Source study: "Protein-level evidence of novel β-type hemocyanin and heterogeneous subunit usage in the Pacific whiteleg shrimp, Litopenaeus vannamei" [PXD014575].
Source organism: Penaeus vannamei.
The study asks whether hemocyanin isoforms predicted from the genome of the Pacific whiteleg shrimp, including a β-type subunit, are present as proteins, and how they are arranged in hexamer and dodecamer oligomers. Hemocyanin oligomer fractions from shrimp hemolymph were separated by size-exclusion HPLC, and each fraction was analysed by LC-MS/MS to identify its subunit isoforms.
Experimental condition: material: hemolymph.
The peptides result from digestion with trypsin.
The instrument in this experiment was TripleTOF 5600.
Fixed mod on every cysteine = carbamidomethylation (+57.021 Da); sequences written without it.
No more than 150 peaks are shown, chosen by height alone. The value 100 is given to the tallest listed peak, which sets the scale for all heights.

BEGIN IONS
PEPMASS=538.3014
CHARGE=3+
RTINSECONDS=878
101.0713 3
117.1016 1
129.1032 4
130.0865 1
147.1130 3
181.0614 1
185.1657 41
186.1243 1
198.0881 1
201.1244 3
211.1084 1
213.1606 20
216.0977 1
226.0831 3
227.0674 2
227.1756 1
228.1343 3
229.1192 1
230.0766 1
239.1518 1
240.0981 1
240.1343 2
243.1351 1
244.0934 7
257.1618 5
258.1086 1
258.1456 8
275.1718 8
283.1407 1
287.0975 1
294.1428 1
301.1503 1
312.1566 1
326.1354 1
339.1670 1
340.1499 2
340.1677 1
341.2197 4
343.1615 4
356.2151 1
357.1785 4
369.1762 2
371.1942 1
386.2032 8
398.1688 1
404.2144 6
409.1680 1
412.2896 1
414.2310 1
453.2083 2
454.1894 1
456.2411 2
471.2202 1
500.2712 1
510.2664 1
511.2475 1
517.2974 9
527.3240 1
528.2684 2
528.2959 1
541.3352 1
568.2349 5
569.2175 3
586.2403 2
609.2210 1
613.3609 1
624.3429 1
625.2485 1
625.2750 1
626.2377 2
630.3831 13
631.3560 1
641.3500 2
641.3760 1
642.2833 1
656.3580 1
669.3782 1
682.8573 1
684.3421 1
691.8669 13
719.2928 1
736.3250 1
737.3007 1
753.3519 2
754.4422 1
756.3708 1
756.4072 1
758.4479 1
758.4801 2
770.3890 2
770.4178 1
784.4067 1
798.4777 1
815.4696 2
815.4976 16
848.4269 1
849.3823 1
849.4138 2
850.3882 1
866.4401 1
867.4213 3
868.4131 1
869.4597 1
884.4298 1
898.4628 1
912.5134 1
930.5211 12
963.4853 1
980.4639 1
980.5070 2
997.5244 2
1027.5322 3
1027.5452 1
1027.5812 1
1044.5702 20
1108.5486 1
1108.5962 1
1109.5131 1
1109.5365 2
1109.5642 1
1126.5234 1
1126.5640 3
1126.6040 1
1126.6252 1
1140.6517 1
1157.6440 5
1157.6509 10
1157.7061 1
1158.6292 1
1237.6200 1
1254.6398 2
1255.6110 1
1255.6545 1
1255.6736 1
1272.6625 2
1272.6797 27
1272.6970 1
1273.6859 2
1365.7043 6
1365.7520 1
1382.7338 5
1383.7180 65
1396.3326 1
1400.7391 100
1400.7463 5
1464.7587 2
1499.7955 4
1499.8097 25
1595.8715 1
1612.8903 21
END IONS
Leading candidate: LVQDLNDGKLLEQK
Match probability: 0.99
Molecular formula: C70H121N19O24; Calculated mass: 1611.8832 Da; Explained intensity: 78%; Bond coverage: 13 of 13; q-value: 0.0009; Order taken from the database: none
Marked peaks: 147.1130 is y1, 275.1718 is y2, 404.2144 is y3, 517.2974 is y4, 630.3831 is y5, 758.4801 is y6, 815.4976 is y7, 930.5211 is y8, 1044.5702 is y9, 1157.6509 is y10, 1272.6797 is y11, 1400.7391 is y12, 1499.8097 is y13, 213.1606 is b2, 341.2197 is b3, 456.2411 is b4, 129.1032 is y1-H2O, 130.0865 is y1-NH3, 257.1618 is y2-H2O, 258.1456 is y2-NH3, 386.2032 is y3-H2O, 500.2712 is y4-NH3, 613.3609 is y5-NH3, 798.4777 is y7-NH3, 912.5134 is y8-H2O, 1027.5452 is y9-NH3, 1382.7338 is y12-H2O, 1383.7180 is y12-NH3, 691.8669 is y12-H2O^2+, 185.1657 is a2, 1612.8903 is parent, 186.1243 is internal GK, 201.1244 is internal DL-CO, 216.0977 is internal QD-CO, 227.1756 is internal LL, 228.1343 is internal VQ, 229.1192 is internal DL, 230.0766 is internal ND, 240.0981 is internal EQ-H2O, 243.1351 is internal LE, 244.0934 is internal QD, 258.1086 is internal EQ, 287.0975 is internal NDG, 301.1503 is internal DGK, 343.1615 is internal VQD, 357.1785 is internal QDL, 371.1942 is internal LEQ, 412.2896 is internal GKLL, 471.2202 is internal QDLN, 101.0713 is immonium Q, 1273.6859 is y11 13C